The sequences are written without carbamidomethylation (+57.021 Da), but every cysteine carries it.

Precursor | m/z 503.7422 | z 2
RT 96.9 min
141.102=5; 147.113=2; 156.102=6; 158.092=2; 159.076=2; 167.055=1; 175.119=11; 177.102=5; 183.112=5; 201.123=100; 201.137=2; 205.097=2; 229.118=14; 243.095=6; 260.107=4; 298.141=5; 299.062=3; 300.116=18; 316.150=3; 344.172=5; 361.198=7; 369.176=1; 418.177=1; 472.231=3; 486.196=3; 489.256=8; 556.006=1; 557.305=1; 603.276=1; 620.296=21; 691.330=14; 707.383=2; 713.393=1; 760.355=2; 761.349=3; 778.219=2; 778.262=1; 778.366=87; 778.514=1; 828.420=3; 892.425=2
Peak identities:
* 175.119 = y1 +R
* 361.198 = y2 +W
* 489.256 = y3 +Q
* 620.296 = y4 +M
* 691.330 = y5 +A
* 778.366 = y6 +S
* 229.118 = b2 +DI
* 316.150 = b3 +S
* 158.092 = y1-NH3
* 344.172 = y2-NH3
* 472.231 = y3-NH3
* 760.355 = y6-H2O
* 298.141 = b3-H2O
* 369.176 = b4-H2O
* 201.123 = a2
* 159.076 = int. SA
* 260.107 = int. MQ
* 418.177 = int. SAMQ
Top candidate: DISAMQWR (99%)
Molecular formula: C43H67N13O13S | Theoretical neutral mass: 1005.4702 Da | Precursor error: -0.4 ppm | Matched intensity: 79% | Cleavages seen: 6 of 7 | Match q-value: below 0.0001 | Source protein: Uncharacterized protein (Bd2680, Q6MJT8) | Protein's organism: Bdellovibrio bacteriovorus | Precursor neutral mass: 1005.470 Da | Residues whose order the peaks leave open: D1-I2

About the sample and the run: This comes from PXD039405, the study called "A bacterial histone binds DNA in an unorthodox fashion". Recorded for this sample: organism: Bdellovibrio bacteriovorus; material: cells; extract: whole cell extract; method: Q Exactive, HCD, 120 min gradient. Digest: trypsin. The experiment used HCD for fragmentation.